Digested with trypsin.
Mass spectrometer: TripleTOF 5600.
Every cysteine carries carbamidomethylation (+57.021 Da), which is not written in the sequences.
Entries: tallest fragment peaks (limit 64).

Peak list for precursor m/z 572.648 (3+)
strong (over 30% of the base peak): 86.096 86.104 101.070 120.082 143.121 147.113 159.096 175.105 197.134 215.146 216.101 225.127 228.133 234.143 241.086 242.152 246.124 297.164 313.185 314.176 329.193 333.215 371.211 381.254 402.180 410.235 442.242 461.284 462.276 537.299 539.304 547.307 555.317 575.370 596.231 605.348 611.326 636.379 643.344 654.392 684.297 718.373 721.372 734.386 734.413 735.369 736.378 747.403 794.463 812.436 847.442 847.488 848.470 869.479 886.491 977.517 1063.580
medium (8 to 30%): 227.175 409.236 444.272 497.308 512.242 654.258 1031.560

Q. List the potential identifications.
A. ELALQVSQICIQVSK
Probability: 0.99

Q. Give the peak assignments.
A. 86.096 imm. L/I | 101.070 imm. Q | 147.113 y1 | 225.127 b2-H2O | 234.143 y2 | 314.176 b3 | 333.215 y3 | 402.180 internal-QIC | 537.299 b5-H2O | 555.317 b5 | 636.379 b6-H2O | 654.392 b6 | 734.386 y6 | 847.488 y7 | 869.479 b8

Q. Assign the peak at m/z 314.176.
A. That's b3 at m/z 314.176, in other words the first 3 residues (ELA), charge 1+.